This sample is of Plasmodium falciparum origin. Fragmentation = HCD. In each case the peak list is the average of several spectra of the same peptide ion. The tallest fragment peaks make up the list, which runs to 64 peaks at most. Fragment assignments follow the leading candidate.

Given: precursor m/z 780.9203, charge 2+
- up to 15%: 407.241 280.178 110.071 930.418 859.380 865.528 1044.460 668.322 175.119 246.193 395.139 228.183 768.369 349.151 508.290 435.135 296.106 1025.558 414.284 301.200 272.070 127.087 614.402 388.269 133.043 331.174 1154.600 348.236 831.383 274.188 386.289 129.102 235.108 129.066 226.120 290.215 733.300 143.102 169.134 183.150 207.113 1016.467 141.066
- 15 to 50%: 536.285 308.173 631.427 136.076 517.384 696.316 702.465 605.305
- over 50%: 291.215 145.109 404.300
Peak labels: 291.22 (y1 +K(itraq4)), 404.30 (y2 +L), 517.38 (y3 +I), 631.43 (y4 +N), 702.47 (y5 +A), 865.53 (y6 +Y), 1025.56 (y7 +C(cam)), 1154.60 (y8 +E), 308.17 (b1 +(itraq4)-Y), 407.24 (b2 +V), 536.29 (b3 +E), 696.32 (b4 +C(cam)), 859.38 (b5 +Y), 930.42 (b6 +A), 1044.46 (b7 +N), 274.19 (y1-NH3), 386.29 (y2-H2O), 614.40 (y4-NH3), 280.18 (a1), 508.29 (a3), 668.32 (a4), 831.38 (a5), 1016.47 (a7), 207.11 (internal YA-CO), 235.11 (internal YA), 349.15 (internal YAN), 395.14 (internal C(cam)YA), 133.04 (immonium C(cam)), 136.08 (immonium Y), 145.11 (whole tag)
Sequences that fit:
- (itraq4)-YVEC(cam)YANILK(itraq4) | 99%
Mods: an iTRAQ 4-plex tag on the N-terminus, carbamidomethylation on C4 and an iTRAQ 4-plex tag on K10 | Theoretical neutral mass: 1559.8261 Da | Explained intensity: 82% | Bond coverage: 9 of 9